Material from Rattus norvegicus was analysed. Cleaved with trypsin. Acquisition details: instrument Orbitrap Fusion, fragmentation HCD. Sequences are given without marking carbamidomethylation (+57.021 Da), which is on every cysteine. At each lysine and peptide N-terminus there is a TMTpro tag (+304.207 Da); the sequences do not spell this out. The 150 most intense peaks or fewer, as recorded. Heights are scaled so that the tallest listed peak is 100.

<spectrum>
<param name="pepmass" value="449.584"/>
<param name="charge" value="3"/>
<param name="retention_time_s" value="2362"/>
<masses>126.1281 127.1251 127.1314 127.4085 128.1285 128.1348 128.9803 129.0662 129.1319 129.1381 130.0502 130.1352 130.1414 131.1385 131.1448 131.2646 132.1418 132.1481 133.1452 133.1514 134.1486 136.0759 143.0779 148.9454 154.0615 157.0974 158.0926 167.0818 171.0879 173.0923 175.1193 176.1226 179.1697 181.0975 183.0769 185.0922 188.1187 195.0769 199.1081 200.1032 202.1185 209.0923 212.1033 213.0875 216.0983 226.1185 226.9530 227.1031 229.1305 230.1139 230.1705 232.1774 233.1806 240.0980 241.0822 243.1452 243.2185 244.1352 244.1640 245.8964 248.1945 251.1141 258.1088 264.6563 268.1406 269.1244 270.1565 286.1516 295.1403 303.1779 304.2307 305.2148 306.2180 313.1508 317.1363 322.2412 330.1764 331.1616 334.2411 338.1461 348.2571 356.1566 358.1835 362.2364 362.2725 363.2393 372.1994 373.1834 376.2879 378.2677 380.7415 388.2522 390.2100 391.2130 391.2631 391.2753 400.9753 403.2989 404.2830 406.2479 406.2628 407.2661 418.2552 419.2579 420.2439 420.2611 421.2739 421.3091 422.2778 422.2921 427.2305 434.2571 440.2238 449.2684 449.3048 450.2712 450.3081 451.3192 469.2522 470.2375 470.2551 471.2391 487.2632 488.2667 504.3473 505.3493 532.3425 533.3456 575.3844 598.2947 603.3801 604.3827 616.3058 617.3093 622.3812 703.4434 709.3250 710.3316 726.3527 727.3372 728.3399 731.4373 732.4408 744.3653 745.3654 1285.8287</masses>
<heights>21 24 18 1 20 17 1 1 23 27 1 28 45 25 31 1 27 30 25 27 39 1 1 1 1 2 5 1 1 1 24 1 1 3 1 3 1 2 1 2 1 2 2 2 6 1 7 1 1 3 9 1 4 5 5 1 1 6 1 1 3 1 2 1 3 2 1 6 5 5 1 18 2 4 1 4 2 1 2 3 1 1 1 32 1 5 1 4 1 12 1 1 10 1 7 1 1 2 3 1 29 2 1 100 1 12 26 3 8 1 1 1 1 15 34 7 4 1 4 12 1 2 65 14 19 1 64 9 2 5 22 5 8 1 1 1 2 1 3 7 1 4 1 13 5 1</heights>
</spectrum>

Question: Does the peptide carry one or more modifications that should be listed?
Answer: No reportable modification.

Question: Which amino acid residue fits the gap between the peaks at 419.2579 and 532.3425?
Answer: gap=113.0846; residue=leucine or isoleucine (L/I); residue mass=113.0841

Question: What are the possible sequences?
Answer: NLAQEPSQR (very high)

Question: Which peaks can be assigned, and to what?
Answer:
* 126.13 = tag reporter
* 127.13 = tag reporter
* 127.13 = tag reporter
* 128.13 = tag reporter
* 128.13 = tag reporter
* 129.13 = tag reporter
* 129.14 = tag reporter
* 130.14 = tag reporter
* 130.14 = tag reporter
* 131.14 = tag reporter
* 131.14 = tag reporter
* 132.14 = tag reporter
* 132.15 = tag reporter
* 133.15 = tag reporter
* 133.15 = tag reporter
* 134.15 = tag reporter
* 157.10 = internal PS-CO
* 158.09 = y1-NH3
* 167.08 = internal PS-H2O
* 175.12 = y1
* 176.12 = y1 13C
* 185.09 = internal PS
* 199.11 = internal EP-CO
* 200.10 = internal AQ
* 209.09 = internal EP-H2O
* 216.10 = internal SQ
* 227.10 = internal EP
* 230.11 = internal QE-CO
* 240.10 = internal QE-H2O
* 244.14 = y4 2+
* 258.11 = internal QE
* 286.15 = y2-NH3
* 295.14 = internal PSQ-H2O
* 303.18 = y2
* 305.21 = cleaved tag
* 306.22 = cleaved tag 13C
* 313.15 = internal PSQ
* 372.20 = y3-H2O
* 373.18 = y3-NH3
* 390.21 = y3
* 391.21 = y3 13C
* 391.26 = a1
* 419.26 = b1
* 420.26 = b1 13C
* 469.25 = y4-H2O
* 470.24 = y4-NH3
* 470.26 = y4-H2O 13C
* 471.24 = y4-NH3 13C
* 487.26 = y4
* 488.27 = y4 13C
* 504.35 = a2
* 505.35 = a2 13C
* 532.34 = b2
* 533.35 = b2 13C
* 575.38 = a3
* 598.29 = y5-H2O
* 603.38 = b3
* 604.38 = b3 13C
* 616.31 = y5
* 617.31 = y5 13C
* 703.44 = a4
* 726.35 = y6-H2O
* 727.34 = y6-NH3
* 728.34 = y6-NH3 13C
* 731.44 = b4
* 732.44 = b4 13C
* 744.37 = y6
* 745.37 = y6 13C

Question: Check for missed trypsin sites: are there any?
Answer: There are none.

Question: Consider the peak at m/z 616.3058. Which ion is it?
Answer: m/z 616.3058 is y5: the last 5 residues (EPSQR), charge 1+.